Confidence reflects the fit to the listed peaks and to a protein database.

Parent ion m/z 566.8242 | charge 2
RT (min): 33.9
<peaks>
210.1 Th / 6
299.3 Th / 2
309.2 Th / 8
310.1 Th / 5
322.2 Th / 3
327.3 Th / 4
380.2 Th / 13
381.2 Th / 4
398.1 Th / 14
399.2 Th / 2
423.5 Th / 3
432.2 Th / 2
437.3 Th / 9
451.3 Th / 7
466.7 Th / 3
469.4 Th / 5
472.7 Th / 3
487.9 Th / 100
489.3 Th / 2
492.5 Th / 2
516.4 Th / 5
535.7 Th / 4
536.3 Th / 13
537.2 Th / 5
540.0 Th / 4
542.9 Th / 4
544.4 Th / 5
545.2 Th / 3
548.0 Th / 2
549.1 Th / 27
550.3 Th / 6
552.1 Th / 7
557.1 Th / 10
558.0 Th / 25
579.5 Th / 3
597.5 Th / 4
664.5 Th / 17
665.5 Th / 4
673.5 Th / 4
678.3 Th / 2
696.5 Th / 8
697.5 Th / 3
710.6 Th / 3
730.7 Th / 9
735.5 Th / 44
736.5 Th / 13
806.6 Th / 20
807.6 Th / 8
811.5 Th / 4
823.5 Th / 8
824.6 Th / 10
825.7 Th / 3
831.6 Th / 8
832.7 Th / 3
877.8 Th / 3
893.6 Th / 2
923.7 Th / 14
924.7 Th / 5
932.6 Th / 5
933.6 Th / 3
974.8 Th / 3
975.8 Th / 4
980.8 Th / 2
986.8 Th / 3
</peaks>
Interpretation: TGPAAAQVQVGK[Label:13C(6)] [99%]
Matched intensity: 67% | Bond coverage: 9 of 11 | Species: Homo sapiens
Matched peaks:
299.3: a4
309.2: y3 or b4-H2O
327.3: b4
380.2: b5-H2O
381.2: b5-H2O isotope
398.1: b5
399.2: b5 isotope
437.3: y4
451.3: b6-H2O
469.4: b6
487.9: y10^2
536.3: y5
537.2: y5 isotope
558.0: precursor-H2O^2
597.5: b7
664.5: y6
665.5: y6 isotope
678.3: b8-H2O
696.5: b8
697.5: b8 isotope
735.5: y7
736.5: y7 isotope
806.6: y8
824.6: b9
825.7: b9 isotope
923.7: b10
924.7: b10 isotope
980.8: b11

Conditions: The material is from Homo sapiens. Recorded for this sample: strain: SiHa; material: cell lysate streptavidin pull-down eluate; time: 24 h after transfection; extract: streptavidin affinity purification; silac mix: SBP-IFITM1 pull-down vs SBP-empty vector pull-down. The digestion used trypsin. Acquisition: CID on LTQ Orbitrap Elite. Fragment masses are of low resolution, good to about 0.5 m/z.